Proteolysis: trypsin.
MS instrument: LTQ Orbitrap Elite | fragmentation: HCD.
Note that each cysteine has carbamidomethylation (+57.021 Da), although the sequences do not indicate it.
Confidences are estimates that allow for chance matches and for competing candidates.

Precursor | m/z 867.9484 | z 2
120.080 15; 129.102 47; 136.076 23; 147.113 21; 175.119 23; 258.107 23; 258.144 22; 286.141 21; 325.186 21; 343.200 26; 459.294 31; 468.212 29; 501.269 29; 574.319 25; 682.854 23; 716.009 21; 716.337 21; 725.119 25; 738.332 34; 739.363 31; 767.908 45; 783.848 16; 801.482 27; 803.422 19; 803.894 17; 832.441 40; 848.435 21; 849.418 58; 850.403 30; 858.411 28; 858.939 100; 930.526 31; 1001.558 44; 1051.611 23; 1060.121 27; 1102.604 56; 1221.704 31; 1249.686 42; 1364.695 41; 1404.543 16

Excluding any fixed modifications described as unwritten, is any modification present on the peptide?
The answer is no.

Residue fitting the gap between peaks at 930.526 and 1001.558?
With a residue mass of 71.037, alanine (A) matches the gap of 71.032.

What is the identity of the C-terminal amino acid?
K (lysine).

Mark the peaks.
120.08	immonium F
129.10	y1-H2O
147.11	y1
258.11	b3
258.14	y2-NH3
286.14	int(GLD)
343.20	int(KVD)
459.29	y4
468.21	b5-H2O
574.32	y5
682.85	y12^2+
767.91	y14^2+
801.48	y7
803.42	y15^2+
858.94	p-H2O^2+
930.53	y8
1001.56	y9
1102.60	y10
1249.69	y11
1364.70	y12

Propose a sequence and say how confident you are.
EAGLDFTAEKVDLAQK [secure, 99%]